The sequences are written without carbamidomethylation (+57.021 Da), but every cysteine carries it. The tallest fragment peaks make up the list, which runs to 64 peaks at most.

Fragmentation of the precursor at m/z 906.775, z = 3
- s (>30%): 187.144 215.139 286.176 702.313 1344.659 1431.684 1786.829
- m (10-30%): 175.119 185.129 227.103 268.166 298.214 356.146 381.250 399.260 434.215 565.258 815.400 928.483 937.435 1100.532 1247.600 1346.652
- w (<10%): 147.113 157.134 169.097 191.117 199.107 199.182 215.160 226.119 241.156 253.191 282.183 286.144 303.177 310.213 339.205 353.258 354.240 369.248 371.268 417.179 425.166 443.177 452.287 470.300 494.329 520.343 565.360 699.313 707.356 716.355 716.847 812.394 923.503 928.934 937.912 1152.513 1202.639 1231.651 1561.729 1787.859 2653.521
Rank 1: TLALLAFDSPEESPFGDLLHMMQR
Posterior probability: 90%
Chemical formula: C121H188N30O37S2
Theoretical neutral mass: 2717.3193 Da
Backbone bonds with an ion: 16 of 23
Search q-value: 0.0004
Protein: GID complex subunit 8 (Gid8, G3HGX7)
Location: 146-169
Taxon: Cricetulus griseus
Observed mass: 2717.303 Da
Peak annotations: LA-CO internal 157.134 | y1 175.119 | LA internal 185.129 | a2 187.144 | PE-CO internal 199.107 | b2 215.139 | PE internal 227.103 | b3-H2O 268.166 | b3 286.176 | LAL internal 298.214 | y2 303.177 | PEE internal 356.146 | ALLA internal 369.248 | a4 371.268 | b4-H2O 381.250 | b4 399.260 | PFGD internal 417.179 | y3 434.215 | SPEE internal 443.177 | b5-H2O 494.329 | y4 565.258 | y5 702.313 | y12²⁺ 716.355 | y6 815.400 | y7 928.483 | y16²⁺ 937.435 | y9 1100.532 | y10 1247.600 | y11 1344.659 | y12 1431.684 | y15 1786.829

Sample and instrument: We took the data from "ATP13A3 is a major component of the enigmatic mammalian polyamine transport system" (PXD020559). Biological source: Cricetulus griseus. Recorded for this sample: strain: CHO cells; material: cells; extract: membrane fraction. The protease here was trypsin. The data come from Q Exactive HF. Processing: isotope clusters collapsed and converted to charge 1; other peaks left as measured.